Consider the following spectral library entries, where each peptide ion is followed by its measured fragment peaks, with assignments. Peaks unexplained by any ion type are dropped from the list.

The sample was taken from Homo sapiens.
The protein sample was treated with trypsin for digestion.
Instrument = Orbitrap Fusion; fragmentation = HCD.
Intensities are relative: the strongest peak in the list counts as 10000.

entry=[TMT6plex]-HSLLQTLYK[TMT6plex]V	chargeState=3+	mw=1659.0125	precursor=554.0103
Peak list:
• 136.075 / 2981 [imm. Y]
• 187.144 / 1591 [internal TL-CO]
• 215.139 / 364 [internal TL]
• 218.629 / 730 [b2-H2O++]
• 227.634 / 1416 [b2++]
• 230.169 / 7148 [intact tag]
• 275.171 / 996 [b3-H2O++]
• 284.175 / 2747 [b3++]
• 339.232 / 389 [a1]
• 340.718 / 1471 [b4++]
• 367.230 / 2139 [b1]
• 404.747 / 1401 [b5++]
• 426.264 / 460 [a2]
• 436.251 / 1301 [b2-H2O]
• 446.264 / 1704 [b6-H2O++]
• 454.259 / 6221 [b2]
• 475.344 / 5830 [y2]
• 521.330 / 1488 [internal YK[TMT6plex]]
• 539.342 / 2595 [a3]
• 549.328 / 1840 [b3-H2O]
• 567.342 / 9502 [b3]
• 634.408 / 556 [internal LYK[TMT6plex]]
• 638.404 / 10000 [y3]
• 680.428 / 7124 [b4]
• 735.459 / 470 [internal TLYK[TMT6plex]]
• 751.493 / 2759 [y4]
• 808.488 / 1569 [b5]
• 852.543 / 1989 [y5]
• 891.527 / 1281 [b6-H2O]
• 962.583 / 404 [y6-H2O]
• 963.562 / 637 [y6-NH3]
• 980.599 / 468 [y6]
Estimated probability: 99%

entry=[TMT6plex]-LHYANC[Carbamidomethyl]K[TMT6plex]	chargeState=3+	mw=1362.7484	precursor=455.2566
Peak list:
• 133.043 / 272 [imm. C(cam)]
• 136.075 / 10000 [imm. Y]
• 230.170 / 2695 [intact tag]
• 240.660 / 1300 [b2++]
• 268.656 / 132 [y2++]
• 301.128 / 109 [internal HY]
• 315.258 / 978 [a1]
• 322.191 / 636 [b3++]
• 343.253 / 2822 [b1]
• 357.709 / 223 [b4++]
• 376.275 / 2134 [y1]
• 452.317 / 1029 [a2]
• 480.312 / 6782 [b2]
• 536.306 / 1489 [y2]
• 615.379 / 246 [a3]
• 633.319 / 516 [y3-NH3]
• 643.378 / 357 [b3]
• 650.348 / 1450 [y3]
• 704.360 / 361 [y4-NH3]
• 721.387 / 771 [y4]
Estimated probability: 99%

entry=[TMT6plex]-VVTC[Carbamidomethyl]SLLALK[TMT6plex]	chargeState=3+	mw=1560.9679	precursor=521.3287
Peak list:
• 230.169 / 6230 [intact tag]
• 329.239 / 678 [b1]
• 376.274 / 10000 [y1]
• 428.308 / 727 [b2]
• 489.359 / 4470 [y2]
• 560.396 / 3821 [y3]
• 673.474 / 1049 [y4]
• 758.408 / 1059 [b5-H2O]
• 776.410 / 2062 [b5]
• 871.485 / 1066 [b6-H2O]
• 889.510 / 693 [b6]
Estimated probability: 99%

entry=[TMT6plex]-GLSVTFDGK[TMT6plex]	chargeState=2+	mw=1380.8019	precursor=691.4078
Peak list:
• 120.080 / 1035 [imm. F]
• 230.169 / 10000 [intact tag]
• 287.191 / 1183 [b1]
• 372.279 / 829 [a2]
• 376.274 / 3562 [y1]
• 400.274 / 927 [b2]
• 433.296 / 3442 [y2]
• 459.311 / 272 [a3]
• 487.306 / 1665 [b3]
• 548.321 / 691 [y3]
• 558.378 / 646 [a4]
• 586.377 / 980 [b4]
• 687.415 / 560 [b5]
• 695.389 / 743 [y4]
• 796.442 / 1084 [y5]
• 895.510 / 273 [y6]
• 949.515 / 1771 [b7]
• 982.530 / 607 [y7]
Estimated probability: 99%